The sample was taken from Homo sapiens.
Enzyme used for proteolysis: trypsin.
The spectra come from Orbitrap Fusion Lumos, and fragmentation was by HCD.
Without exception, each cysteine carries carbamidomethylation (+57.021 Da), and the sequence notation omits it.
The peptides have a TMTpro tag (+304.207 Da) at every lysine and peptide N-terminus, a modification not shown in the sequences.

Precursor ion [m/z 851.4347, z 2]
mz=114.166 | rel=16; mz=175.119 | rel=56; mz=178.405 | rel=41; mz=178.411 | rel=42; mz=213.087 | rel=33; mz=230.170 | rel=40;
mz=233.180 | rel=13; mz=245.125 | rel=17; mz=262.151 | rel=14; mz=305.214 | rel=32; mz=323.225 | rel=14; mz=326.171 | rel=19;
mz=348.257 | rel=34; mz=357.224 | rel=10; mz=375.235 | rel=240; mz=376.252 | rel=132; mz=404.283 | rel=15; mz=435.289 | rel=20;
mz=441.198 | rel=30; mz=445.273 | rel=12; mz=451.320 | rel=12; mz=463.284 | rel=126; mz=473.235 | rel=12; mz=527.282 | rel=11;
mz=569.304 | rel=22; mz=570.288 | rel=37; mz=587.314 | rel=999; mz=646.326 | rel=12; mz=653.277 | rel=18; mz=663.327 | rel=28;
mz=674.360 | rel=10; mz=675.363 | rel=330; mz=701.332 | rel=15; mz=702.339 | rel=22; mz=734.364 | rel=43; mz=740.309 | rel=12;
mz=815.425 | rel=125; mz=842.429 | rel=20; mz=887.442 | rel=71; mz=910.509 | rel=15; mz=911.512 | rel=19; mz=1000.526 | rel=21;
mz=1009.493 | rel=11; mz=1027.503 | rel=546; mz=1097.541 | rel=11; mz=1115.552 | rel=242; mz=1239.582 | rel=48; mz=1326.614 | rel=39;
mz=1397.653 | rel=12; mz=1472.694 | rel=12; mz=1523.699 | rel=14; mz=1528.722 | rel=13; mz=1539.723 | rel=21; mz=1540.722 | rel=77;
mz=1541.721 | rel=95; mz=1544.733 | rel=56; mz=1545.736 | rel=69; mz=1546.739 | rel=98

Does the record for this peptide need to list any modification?
Modifications to report: none.

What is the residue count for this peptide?
13 amino acid residues.

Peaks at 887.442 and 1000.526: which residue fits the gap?
That is a gap of 113.084, so it matches leucine or isoleucine (L/I) (residue mass 113.084).

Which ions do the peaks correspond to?
y1 +R 175.119 | y2 +S 262.151 | y3 +L 375.235 | y5 +PD 587.314 | y6 +D 702.339 | y7 +L 815.425 | y9 +PD 1027.503 | y11 +PD 1239.582 | y12 +S 1326.614 | b1 +A 376.252 | b2 +S 463.284 | b4 +PD 675.363 | b6 +PD 887.442 | b7 +L 1000.526 | b8 +D 1115.552 | y2-NH3 245.125 | y3-H2O 357.224 | y4-NH3 473.235 | y5-H2O 569.304 | y5-NH3 570.288 | y9-H2O 1009.493 | b2-H2O 445.273 | b8-H2O 1097.541 | a1 348.257 | a2 435.289 | precursor-H2O(2+) 842.429 | internal PD 213.087 | internal PDL 326.171 | internal DPDL 441.198 | internal PDPDLD 653.277 | tag ion 305.214

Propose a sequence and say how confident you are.
ASPDPDLDPDLSR
ID confidence: 99%
Next best: -

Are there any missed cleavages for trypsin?
None were missed.

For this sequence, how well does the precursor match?
The theoretical m/z is 851.4344, which gives an error of +0.4 ppm.

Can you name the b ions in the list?
b1, b2, b4, b6, b7 and b8.

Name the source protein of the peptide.
2-(3-amino-3-carboxypropyl)histidine synthase subunit 2 (DPH2, Q9BQC3), residues 224 to 236.